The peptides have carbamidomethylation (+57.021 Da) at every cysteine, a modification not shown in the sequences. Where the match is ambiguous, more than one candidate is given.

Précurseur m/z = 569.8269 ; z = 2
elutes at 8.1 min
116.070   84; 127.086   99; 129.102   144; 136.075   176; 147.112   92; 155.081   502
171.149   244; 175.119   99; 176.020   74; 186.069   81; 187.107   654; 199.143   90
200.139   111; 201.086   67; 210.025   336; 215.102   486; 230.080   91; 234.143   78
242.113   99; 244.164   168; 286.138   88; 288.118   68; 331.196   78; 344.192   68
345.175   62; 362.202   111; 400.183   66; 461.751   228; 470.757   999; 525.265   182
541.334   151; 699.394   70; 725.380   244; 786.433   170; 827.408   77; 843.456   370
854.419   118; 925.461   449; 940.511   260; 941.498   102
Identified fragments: 147.112 (y1 +K); 244.164 (y2 +P); 331.196 (y3 +S); 541.334 (y5 +PI); 786.433 (y8 +SSA); 843.456 (y9 +G); 940.511 (y10 +P); 470.757 (y10^2); 199.143 (b2 +VV); 129.102 (y1-18); 461.751 (y10-18^2); 171.149 (a2); 242.113 (internal-PGS); 400.183 (internal-PGSSA)
Possible sequences:
- VVPGSSAPISPK: very strong
Modifications: none; Molecular formula: C51H87N13O16; Calculated mass: 1137.6394 Da; Error: -0.1 ppm; Explained intensity: 41%; Cleavages seen: 7 of 11; Neutral mass: 1137.639 Da; Residues the ladder does not order: S5-A7, P8-I9

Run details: The study covers Dictyostelium discoideum and Salmonella enterica subsp. enterica serovar Typhimurium str. 14028S. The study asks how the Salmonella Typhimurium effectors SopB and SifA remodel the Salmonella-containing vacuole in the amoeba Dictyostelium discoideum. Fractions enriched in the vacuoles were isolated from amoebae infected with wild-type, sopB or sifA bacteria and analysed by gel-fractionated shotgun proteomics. Vacuole-enriched fractions run on NuPAGE 4-12% gel, each lane cut into 10 slices, reduced, alkylated, in-gel trypsin digestion, C18 desalting; nano-LC (EASY-nLC 1000, 15 cm C18, 30 min gradient) on Q Exactive Plus, DDA top-10 HCD. Sample details: fraction: gel slice 1. Digestion enzyme: trypsin. The technique used to fragment the peptides was HCD.